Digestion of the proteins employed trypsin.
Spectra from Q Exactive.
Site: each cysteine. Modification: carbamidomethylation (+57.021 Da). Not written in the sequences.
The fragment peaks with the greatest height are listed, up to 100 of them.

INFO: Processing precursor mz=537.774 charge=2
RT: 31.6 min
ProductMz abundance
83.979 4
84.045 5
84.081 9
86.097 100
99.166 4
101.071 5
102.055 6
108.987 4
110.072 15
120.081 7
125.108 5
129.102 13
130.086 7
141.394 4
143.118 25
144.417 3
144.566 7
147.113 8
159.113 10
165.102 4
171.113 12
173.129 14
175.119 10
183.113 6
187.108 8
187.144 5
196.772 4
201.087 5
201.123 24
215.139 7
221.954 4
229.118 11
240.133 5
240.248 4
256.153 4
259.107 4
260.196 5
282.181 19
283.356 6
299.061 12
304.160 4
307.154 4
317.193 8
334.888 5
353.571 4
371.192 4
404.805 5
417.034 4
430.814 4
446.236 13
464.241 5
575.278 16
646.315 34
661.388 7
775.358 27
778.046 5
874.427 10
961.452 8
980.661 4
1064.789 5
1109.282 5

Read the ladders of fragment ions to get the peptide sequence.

Since the precursor at m/z 537.774 has charge 2+, its neutral mass is 1073.533 Da.

y ions read from the C-terminal end; the starting point is water plus a proton (19.018):
y1 175.119: +156.101 = R
y3 317.193: +142.074 = maybe A + A
y4 446.236: +129.043 = E
y5 575.278: +129.042 = E
y6 646.315: +71.037 = A
y7 775.358: +129.043 = E
y8 874.427: +99.069 = V
y9 961.452: +87.025 = S
Spacing between the final y ion and MH+: 113.09 = L/I

Reading, N- to C-terminus: LSVEAEE[gap 142.074]R (unresolved stretches are given as masses). L stands for leucine or isoleucine, which have the same mass.

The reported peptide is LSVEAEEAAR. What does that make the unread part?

142.074: AA, 142.074 by calculation
Total: 1073.535 Da calculated, 1073.533 Da from the precursor.

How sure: 99%
Labelled peaks:
y1: 175.119
y3: 317.193
y4: 446.236
y5: 575.278
y6: 646.315
y7: 775.358
y8: 874.427
y9: 961.452
b2: 201.123
b2-H2O: 183.113
b3-H2O: 282.181
a2: 173.129
int(SV-CO): 159.113
int(SV): 187.108
int(EA): 201.087
int(VE): 229.118
imm. E-H2O: 84.045
imm. L/I: 86.097
imm. E: 102.055